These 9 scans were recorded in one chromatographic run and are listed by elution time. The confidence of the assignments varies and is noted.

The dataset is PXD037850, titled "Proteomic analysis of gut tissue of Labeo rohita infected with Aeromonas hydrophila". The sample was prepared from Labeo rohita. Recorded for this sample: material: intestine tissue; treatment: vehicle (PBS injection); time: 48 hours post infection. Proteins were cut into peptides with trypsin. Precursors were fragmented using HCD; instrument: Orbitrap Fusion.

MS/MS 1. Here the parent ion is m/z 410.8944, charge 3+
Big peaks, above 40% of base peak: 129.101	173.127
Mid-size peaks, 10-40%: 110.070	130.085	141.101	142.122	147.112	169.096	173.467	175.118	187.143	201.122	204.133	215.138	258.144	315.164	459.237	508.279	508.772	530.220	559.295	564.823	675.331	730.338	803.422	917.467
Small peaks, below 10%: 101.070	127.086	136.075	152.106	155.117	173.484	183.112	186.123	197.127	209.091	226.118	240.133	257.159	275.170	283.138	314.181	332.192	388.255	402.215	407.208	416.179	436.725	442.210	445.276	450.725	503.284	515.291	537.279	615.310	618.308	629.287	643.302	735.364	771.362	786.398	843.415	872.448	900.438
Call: ITVNKD[+57.0215]DIQK - tentative; alternatively ITVNK[+57.0215]DDIQK - speculative; alternatively ITVNKDD[+57.0215]IQK - speculative
Neutral mass: 1229.661 Da
What each peak is (best match):
| m/z | ion |
|---|---|
| 147.112 | y1 +K |
| 275.170 | y2 +Q |
| 388.255 | y3 +I |
| 503.284 | y4 +D |
| 675.331 | y5 +D[+57.0215] |
| 803.422 | y6 +K |
| 402.215 | y6++ |
| 917.467 | y7 +N |
| 459.237 | y7++ |
| 508.772 | y8++ +V |
| 559.295 | y9++ +T |
| 215.138 | b2 +IT |
| 843.415 | b7 |
| 129.101 | y1-H2O |
| 130.085 | y1-NH3 |
| 257.159 | y2-H2O |
| 258.144 | y2-NH3 |
| 786.398 | y6-NH3 |
| 900.438 | y7-NH3 |
| 450.725 | y7-NH3++ |
| 197.127 | b2-H2O |
| 187.143 | a2 |
| 315.164 | TVN internal |
| 416.179 | KD[+57.0215]D internal |
| 530.220 | NKD[+57.0215]D internal |
| 101.070 | Imm-Q |

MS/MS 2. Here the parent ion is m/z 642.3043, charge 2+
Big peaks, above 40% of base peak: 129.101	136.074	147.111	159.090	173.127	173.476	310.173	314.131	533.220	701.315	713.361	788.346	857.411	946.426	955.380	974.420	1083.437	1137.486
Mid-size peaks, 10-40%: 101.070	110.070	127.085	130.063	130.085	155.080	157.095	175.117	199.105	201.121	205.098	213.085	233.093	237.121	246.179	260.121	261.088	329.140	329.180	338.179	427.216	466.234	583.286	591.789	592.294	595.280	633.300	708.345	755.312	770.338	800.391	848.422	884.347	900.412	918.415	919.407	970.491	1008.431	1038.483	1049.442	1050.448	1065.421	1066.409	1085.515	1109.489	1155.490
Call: no confident match
Neutral mass: 1282.594 Da

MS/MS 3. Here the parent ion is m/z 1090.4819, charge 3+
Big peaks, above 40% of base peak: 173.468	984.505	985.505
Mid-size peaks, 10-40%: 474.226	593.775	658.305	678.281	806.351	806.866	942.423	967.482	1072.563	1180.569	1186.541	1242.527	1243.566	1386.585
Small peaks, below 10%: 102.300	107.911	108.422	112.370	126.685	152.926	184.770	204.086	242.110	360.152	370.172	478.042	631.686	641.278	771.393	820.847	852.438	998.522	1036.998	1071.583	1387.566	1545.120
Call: GSP[+15.9949]GASGNDGAKGDAGAP[+15.9949]GTP[+15.9949]GAQGPP[+15.9949]GLQGM[+15.9949]P[+15.9949]GER - speculative
Neutral mass: 3268.424 Da
What each peak is:
| m/z | ion |
|---|---|
| 474.226 | y4 |
| 678.281 | y6 +GM[+15.9949] |
| 1186.541 | y11 |
| 593.775 | y11++ |
| 1243.566 | y12 +G |
| 806.866 | y16++ |
| 942.423 | y19++ +P[+15.9949]GT |
| 1386.585 | b17 |
| 242.110 | P[+15.9949]GA internal |
| 370.172 | P[+15.9949]GAQ internal |

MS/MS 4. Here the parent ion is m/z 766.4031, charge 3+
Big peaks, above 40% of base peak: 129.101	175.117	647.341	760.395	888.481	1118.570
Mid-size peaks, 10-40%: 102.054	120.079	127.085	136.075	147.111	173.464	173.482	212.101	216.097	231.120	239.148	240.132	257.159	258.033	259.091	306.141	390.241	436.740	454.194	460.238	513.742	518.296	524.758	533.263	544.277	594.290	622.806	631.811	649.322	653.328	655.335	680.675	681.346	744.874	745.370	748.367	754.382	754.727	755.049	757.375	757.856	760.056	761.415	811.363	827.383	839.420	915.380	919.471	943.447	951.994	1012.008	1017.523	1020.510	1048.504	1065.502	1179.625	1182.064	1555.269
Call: QKHTQALEELTEQLEQSKR isolated at M+1 - firm
Neutral mass: 2296.187 Da (M+1 peak)
What each peak is:
| m/z | ion |
|---|---|
| 175.117 | y1 +R |
| 390.241 | y3 +SK |
| 518.296 | y4 +Q |
| 647.341 | y5 +E |
| 888.481 | y7 +QL |
| 1017.523 | y8 +E |
| 1118.570 | y9 +T |
| 745.370 | y12++ +EEL |
| 1020.510 | y17++ |
| 680.675 | y17+++ |
| 257.159 | b2 +QK |
| 533.263 | b9++ |
| 1012.008 | y17-NH3++ |
| 239.148 | b2-H2O |
| 240.132 | b2-NH3 |
| 120.079 | b2-H2O++ |
| 1048.504 | b9-NH3 |
| 524.758 | b9-NH3++ |
| 631.811 | b11-NH3++ |
| 760.056 | parent-H2O+++ |
| 216.097 | QS internal |
| 259.091 | EE internal |
| 102.054 | Imm-E |
| 760.395 | parent-H2O+++ 13C |

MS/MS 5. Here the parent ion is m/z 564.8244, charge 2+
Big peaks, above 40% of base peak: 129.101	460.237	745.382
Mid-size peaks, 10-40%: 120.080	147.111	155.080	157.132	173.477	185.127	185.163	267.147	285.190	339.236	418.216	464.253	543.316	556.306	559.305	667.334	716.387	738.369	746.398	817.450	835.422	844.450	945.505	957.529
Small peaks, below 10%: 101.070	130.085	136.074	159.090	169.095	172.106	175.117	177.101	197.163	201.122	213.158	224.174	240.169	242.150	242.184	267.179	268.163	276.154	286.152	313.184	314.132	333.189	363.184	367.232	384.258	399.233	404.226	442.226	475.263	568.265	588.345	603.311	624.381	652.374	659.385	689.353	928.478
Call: [+43.0058]-KLVWVPSEK - good
Neutral mass: 1127.634 Da
What each peak is:
| m/z | ion |
|---|---|
| 147.111 | y1 +K |
| 276.154 | y2 +E |
| 363.184 | y3 +S |
| 460.237 | y4 +P |
| 559.305 | y5 +V |
| 745.382 | y6 +W |
| 844.450 | y7 +V |
| 957.529 | y8 +L |
| 172.106 | b1 +[+43.0058]-K |
| 285.190 | b2 +L |
| 384.258 | b3 +V |
| 129.101 | y1-H2O |
| 130.085 | y1-NH3 |
| 442.226 | y4-H2O |
| 267.179 | b2-H2O |
| 268.163 | b2-NH3 |
| 367.232 | b3-NH3 |
| 652.374 | b5-NH3 |
| 556.306 | parent-NH3++ |
| 314.132 | PSE internal |
| 399.233 | LVW internal |
| 159.090 | Imm-W |

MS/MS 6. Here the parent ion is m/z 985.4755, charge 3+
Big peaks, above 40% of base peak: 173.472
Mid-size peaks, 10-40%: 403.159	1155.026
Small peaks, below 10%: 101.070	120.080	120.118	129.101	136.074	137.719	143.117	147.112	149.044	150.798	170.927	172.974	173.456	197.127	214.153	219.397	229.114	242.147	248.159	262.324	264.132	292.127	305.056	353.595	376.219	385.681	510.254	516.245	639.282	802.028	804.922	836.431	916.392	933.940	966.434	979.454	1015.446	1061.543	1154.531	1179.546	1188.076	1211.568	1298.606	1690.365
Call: QYQLLFTQGSGESKEEIVNYEFDTK isolated at M+1 - fair; alternatively QYQLLFTQ[+0.9840]GSGESKEEIVNYEFDTK - speculative
Neutral mass: 2953.405 Da (M+1 peak)
What each peak is (best match):
| m/z | ion |
|---|---|
| 147.112 | y1 +K |
| 248.159 | y2 +T |
| 510.254 | y4 +FD |
| 916.392 | y7 +NYE |
| 966.434 | y17++ |
| 1154.531 | y20++ +FTQ |
| 292.127 | b2 +QY |
| 129.101 | y1-H2O |
| 403.159 | b3-NH3 |
| 516.245 | b4-NH3 |
| 1061.543 | b9-H2O |
| 101.070 | a1 |
| 264.132 | a2 |
| 979.454 | parent-NH3+++ |
| 120.080 | Imm-F |
| 136.074 | Imm-Y |
| 1155.026 | y20++ 13C |

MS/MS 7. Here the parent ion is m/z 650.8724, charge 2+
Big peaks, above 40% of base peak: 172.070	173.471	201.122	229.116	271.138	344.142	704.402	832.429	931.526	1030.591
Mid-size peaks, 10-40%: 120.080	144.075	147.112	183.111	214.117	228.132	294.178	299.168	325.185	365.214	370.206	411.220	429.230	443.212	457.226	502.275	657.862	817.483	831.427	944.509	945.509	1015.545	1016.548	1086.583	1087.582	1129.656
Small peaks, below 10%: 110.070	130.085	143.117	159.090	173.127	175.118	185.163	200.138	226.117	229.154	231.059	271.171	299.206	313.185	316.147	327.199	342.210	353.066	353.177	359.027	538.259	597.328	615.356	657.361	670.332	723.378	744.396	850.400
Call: [+43.0058]-QVVNIPSFVVR - good
Neutral mass: 1299.730 Da
What each peak is:
| m/z | ion |
|---|---|
| 175.118 | y1 +R |
| 704.402 | y6 |
| 817.483 | y7 +I |
| 931.526 | y8 +N |
| 1030.591 | y9 +V |
| 1129.656 | y10 +V |
| 172.070 | b1 +[+43.0058]-Q |
| 271.138 | b2 +V |
| 370.206 | b3 +V |
| 597.328 | b5 +NI |
| 353.177 | b3-NH3 |
| 144.075 | a1 |
| 342.210 | a3 |
| 313.185 | VVN internal |
| 325.185 | NIP internal |
| 327.199 | VNI internal |
| 120.080 | Imm-F |

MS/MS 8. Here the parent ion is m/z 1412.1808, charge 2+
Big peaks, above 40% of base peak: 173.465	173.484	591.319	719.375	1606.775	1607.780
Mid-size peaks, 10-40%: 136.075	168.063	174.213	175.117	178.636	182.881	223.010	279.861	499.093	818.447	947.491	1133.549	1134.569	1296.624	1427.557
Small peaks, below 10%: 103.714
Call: SFYNGISLYGNPVNYWEVQPATFR isolated at M+1 - speculative; alternatively SFYN[+0.9840]GISLYGNPVNYWEVQPATFR - speculative; alternatively SFYNGISLYGN[+0.9840]PVNYWEVQPATFR - speculative; alternatively SFYNGISLYGNPVN[+0.9840]YWEVQPATFR - speculative
Neutral mass: 2822.347 Da (M+1 peak)
What each peak is (best match):
| m/z | ion |
|---|---|
| 175.117 | y1 +R |
| 591.319 | y5 |
| 719.375 | y6 +Q |
| 818.447 | y7 +V |
| 947.491 | y8 +E |
| 1296.624 | y10 +YW |
| 1606.775 | y13 +PVN |
| 136.075 | Imm-Y |
| 1607.780 | y13 13C |

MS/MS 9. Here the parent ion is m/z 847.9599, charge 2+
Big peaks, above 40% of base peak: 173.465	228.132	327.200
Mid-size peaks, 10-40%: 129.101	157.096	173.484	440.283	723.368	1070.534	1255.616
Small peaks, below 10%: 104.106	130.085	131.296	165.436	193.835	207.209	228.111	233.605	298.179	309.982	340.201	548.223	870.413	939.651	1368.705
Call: [+43.0058]-IAVIGQSLFGQEVYK - tentative
Neutral mass: 1693.905 Da
What each peak is:
| m/z | ion |
|---|---|
| 1070.534 | y9 |
| 1255.616 | y11 +GQ |
| 1368.705 | y12 +I |
| 157.096 | b1 +[+43.0058]-I |
| 228.132 | b2 +A |
| 327.200 | b3 +V |
| 440.283 | b4 +I |
| 130.085 | y1-NH3 |
| 129.101 | a1 |